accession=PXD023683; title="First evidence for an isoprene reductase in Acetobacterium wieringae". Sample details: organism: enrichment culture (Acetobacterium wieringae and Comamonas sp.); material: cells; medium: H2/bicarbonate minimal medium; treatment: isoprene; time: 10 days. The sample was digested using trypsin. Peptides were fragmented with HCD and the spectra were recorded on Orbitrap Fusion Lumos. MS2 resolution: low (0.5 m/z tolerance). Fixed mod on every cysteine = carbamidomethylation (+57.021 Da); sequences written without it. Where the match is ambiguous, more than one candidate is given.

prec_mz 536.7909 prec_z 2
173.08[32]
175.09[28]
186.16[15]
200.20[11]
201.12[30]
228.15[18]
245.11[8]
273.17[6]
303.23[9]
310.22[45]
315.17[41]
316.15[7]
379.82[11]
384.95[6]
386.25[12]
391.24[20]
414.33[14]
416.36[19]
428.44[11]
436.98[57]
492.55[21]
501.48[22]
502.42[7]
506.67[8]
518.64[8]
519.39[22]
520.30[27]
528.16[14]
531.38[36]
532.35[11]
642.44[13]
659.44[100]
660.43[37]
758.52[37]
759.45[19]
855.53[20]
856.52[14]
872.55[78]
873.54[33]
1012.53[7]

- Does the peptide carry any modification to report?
  No, there is none to report.

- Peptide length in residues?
  Residue count: 9.

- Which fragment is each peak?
  175.09 (y1 +R); 303.23 (y2 +K); 416.36 (y3 +I); 531.38 (y4 +D); 659.44 (y5 +Q); 758.52 (y6 +V); 379.82 (y6(2+)); 872.55 (y7 +N); 436.98 (y7(2+)); 501.48 (y8(2+) +E); 201.12 (b2 +AE); 315.17 (b3 +N); 414.33 (b4 +V); 642.44 (y5-17); 855.53 (y7-17); 492.55 (y8-18(2+)); 173.08 (a2); 386.25 (a4); 528.16 (parent-18(2+)); 532.35 (y4 iso1); 660.43 (y5 iso1); 759.45 (y6 iso1); 856.52 (y7-17 iso1); 873.54 (y7 iso1)

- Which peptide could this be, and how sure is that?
  AENVQDIKR
ID confidence: 99%

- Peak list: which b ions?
  b2, b3 and b4.

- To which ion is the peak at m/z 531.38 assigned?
  Ion y4 is the peak at m/z 531.38: the last 4 residues (DIKR), charge 1+.

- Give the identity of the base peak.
  At m/z 659.44 the ion is y5, which denotes the last 5 residues (QDIKR), charge 1+.